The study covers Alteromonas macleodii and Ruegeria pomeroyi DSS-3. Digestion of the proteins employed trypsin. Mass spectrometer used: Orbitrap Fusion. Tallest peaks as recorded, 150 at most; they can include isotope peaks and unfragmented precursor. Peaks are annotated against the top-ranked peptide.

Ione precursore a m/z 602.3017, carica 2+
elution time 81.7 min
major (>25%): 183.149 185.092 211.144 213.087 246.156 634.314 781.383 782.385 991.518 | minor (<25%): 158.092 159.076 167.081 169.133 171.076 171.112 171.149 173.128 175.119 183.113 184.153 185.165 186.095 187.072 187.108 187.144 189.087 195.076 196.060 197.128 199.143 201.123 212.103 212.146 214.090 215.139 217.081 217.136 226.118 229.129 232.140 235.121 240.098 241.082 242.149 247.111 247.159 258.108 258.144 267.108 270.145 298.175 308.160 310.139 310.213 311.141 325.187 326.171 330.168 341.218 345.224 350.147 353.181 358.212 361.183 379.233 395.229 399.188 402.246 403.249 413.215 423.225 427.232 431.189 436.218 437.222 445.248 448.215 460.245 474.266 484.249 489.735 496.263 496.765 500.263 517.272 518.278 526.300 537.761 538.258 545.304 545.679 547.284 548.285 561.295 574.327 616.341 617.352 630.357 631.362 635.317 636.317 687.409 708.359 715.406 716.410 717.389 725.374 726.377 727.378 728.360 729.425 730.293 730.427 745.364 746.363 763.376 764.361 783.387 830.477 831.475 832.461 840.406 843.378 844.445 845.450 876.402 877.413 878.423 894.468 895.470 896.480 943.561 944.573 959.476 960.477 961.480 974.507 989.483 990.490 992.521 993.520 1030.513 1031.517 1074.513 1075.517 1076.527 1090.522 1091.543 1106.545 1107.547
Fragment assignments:
m/z 158.092: y1-NH3
m/z 159.076: int(DA-CO)
m/z 175.119: y1
m/z 183.149: int(PI-CO)
m/z 184.153: int(PI-CO) M+1
m/z 185.092: a2
m/z 186.095: a2 M+1
m/z 187.072: int(DA)
m/z 187.108: int(SV)
m/z 195.076: b2-H2O
m/z 211.144: int(PI)
m/z 212.146: int(PI) M+1
m/z 213.087: b2
m/z 214.090: b2 M+1
m/z 229.129: y2-NH3
m/z 246.156: y2
m/z 247.159: y2 M+1
m/z 310.139: b3
m/z 311.141: b3 M+1
m/z 326.171: int(DPI)
m/z 358.212: int(PIF)
m/z 361.183: y3
m/z 395.229: a4
m/z 423.225: b4
m/z 431.189: y4-NH3
m/z 448.215: y4
m/z 496.263: y9^2+
m/z 496.765: y9^2+ M+1
m/z 547.284: y5
m/z 548.285: y5 M+1
m/z 634.314: y6
m/z 635.317: y6 M+1
m/z 636.317: y6 M+2
m/z 763.376: y7-H2O
m/z 764.361: y7-NH3
m/z 781.383: y7
m/z 782.385: y7 M+1
m/z 783.387: y7 M+2
m/z 894.468: y8
m/z 895.470: y8 M+1
m/z 896.480: y8 M+2
m/z 991.518: y9
m/z 992.521: y9 M+1
m/z 993.520: y9 M+2
m/z 1106.545: y10
m/z 1107.547: y10 M+1
Peptide candidates:
1) PDPIFSVSDAR	very high
Mods: none | Molecular formula: C53H82N14O18 | Precursor mass error: -3.6 ppm | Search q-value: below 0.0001 | Protein: OmpR/PhoB-type domain-containing protein (SPO3454, Q5LMV8) | Species: Ruegeria pomeroyi | Observed mass: 1202.589 Da | Order not fixed by the main ion series: none